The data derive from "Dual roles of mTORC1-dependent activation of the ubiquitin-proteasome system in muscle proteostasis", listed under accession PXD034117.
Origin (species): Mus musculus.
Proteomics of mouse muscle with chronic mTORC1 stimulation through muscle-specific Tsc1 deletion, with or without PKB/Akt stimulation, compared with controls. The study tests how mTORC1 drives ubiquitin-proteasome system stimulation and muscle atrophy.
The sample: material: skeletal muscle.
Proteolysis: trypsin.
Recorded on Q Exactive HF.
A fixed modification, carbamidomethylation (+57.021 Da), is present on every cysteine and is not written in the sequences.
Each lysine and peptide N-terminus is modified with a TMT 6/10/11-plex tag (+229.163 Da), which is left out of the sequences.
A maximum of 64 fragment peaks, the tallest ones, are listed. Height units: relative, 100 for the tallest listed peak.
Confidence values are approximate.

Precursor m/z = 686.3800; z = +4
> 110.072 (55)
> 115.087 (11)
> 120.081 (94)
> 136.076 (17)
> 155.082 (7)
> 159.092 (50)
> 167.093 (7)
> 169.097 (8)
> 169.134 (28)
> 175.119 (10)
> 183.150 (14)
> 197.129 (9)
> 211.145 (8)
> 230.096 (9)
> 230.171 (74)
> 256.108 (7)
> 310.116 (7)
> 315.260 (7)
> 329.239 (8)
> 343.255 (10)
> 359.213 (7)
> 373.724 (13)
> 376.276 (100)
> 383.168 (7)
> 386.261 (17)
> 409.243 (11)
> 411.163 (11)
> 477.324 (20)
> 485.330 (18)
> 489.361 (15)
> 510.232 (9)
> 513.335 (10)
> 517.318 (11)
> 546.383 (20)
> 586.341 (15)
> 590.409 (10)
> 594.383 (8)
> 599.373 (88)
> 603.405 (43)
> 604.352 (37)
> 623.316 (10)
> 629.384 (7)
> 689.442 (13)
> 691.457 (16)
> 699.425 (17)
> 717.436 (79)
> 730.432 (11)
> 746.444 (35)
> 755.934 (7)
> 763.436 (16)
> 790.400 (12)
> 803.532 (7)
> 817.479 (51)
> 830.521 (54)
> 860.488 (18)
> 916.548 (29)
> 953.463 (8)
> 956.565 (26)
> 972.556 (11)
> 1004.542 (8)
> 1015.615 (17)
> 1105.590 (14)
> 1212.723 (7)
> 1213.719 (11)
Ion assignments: y1 at 376.276 | immonium F at 120.081 | b4 at 599.373 | intact tag at 230.171 | immonium H at 110.072 | b6 at 817.479 | y4 at 603.405 | b5 at 746.444 | b7 at 916.548 | y3 at 546.383 | y6 at 860.488 | b3 at 485.330 | b8 at 1015.615 | b2 at 386.261 | y5 at 763.436 | y2 at 489.361 | y9 at 1105.590 | int TDGH at 411.163 | y8 at 1004.542 | int DGH at 310.116 | b10-17 at 1212.723
Best candidate: GVVNFAVVITDGHVTGSPCGGIK (confidence 90%)
Modifications: only the fixed ones | Molecular formula: C116[13C]8H202N30[15N]2O35S | Precursor mass error: -1.1 ppm | Explained intensity: 53% | Bond coverage: 15 of 22 | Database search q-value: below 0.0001 | From protein: Collagen alpha-2(VI) chain (Col6a2, Q02788) | Protein positions: 167-189 | Species: Mus musculus | Neutral mass: 2741.491 Da | Order taken from the database: G1-V2, I9-V14, G16-S17